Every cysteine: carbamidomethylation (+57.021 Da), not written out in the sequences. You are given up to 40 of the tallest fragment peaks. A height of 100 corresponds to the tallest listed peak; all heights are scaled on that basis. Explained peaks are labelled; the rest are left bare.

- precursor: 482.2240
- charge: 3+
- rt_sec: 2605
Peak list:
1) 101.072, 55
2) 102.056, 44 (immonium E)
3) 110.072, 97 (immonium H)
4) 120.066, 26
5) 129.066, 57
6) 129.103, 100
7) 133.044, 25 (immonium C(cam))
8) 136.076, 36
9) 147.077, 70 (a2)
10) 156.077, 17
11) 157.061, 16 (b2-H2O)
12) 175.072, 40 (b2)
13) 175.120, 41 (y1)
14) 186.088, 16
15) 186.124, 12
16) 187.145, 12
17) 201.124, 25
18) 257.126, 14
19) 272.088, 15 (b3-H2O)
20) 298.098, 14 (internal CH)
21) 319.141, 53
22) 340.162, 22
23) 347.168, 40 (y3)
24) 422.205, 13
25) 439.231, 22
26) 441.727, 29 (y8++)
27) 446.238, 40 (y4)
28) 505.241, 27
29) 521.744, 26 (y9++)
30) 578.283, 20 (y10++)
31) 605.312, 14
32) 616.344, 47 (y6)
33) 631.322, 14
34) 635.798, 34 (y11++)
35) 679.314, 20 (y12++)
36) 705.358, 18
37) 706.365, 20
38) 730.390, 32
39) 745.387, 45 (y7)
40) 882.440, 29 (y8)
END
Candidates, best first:
- SSDLCHEGIVGDR | secure
Modifications: only the fixed ones; Elemental formula: C57H93N19O23S; Calculated monoisotopic mass: 1443.6412 Da; Cleavages seen: 10 of 12; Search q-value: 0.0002; Taxon: Nematostella vectensis; Precursor neutral mass: 1443.650 Da; Order not fixed by the main ion series: G8-I9, G11-D12

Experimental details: The sample comes from Nematostella vectensis. Protease for the digest: trypsin. Acquisition details: instrument Q Exactive, fragmentation HCD.